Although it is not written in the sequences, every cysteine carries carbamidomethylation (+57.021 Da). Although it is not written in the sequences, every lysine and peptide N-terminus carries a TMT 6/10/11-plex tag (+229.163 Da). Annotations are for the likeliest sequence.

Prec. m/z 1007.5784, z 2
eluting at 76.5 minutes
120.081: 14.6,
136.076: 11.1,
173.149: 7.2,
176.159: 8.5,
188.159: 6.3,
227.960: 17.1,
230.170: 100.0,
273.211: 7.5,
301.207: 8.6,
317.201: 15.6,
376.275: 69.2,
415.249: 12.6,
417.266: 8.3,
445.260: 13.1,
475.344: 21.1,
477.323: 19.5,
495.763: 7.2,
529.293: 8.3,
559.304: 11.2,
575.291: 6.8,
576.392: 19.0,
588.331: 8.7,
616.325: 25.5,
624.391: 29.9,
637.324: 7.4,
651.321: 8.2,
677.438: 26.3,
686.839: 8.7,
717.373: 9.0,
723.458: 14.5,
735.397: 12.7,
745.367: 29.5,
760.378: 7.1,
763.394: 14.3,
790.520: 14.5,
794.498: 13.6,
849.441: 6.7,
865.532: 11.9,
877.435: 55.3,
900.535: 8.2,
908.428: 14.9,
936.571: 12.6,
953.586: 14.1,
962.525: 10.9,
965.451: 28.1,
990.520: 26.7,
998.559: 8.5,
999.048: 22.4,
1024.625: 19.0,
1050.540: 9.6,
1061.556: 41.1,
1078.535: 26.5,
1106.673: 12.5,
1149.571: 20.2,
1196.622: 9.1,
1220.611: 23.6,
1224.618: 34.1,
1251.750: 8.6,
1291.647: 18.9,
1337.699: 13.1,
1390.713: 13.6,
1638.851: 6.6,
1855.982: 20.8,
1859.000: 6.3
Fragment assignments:
m/z 230.170: whole tag
m/z 376.275: y1
m/z 877.435: b6
m/z 1061.556: b8
m/z 1224.618: b9
m/z 990.520: b7
m/z 677.438: y4
m/z 616.325: b4
m/z 475.344: y2
m/z 576.392: y3
m/z 1024.625: y7
m/z 317.201: b1
m/z 120.081: imm F
m/z 790.520: y5
m/z 763.394: b5
m/z 953.586: y6
m/z 445.260: b2
m/z 1337.699: b10
m/z 735.397: a5
m/z 559.304: b3
m/z 136.076: imm Y
m/z 962.525: a7
m/z 1196.622: a9
m/z 588.331: a4
m/z 1251.750: y9
m/z 998.559: p-H2O(2+)
m/z 417.266: a2
m/z 849.441: a6
ID: SQNGFNIAYITTVK (90%)
PTMs: only the fixed ones
Precursor error: +6.0 ppm
Share of listed intensity explained: 56%
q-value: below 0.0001
Protein's organism: Drosophila melanogaster

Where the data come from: The material is from Drosophila melanogaster. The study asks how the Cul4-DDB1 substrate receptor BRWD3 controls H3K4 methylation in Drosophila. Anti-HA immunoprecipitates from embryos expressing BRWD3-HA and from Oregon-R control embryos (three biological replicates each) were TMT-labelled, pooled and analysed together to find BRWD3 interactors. Conditions of this sample: material: embryos; time: 18-24 h after egg laying; extract: anti-HA immunoprecipitation; mixed conditions: BRWD3-HA IP and Oregon-R control IP, 3 replicates each. Proteins were cut into peptides with trypsin. Acquisition details: instrument Orbitrap Fusion, fragmentation HCD.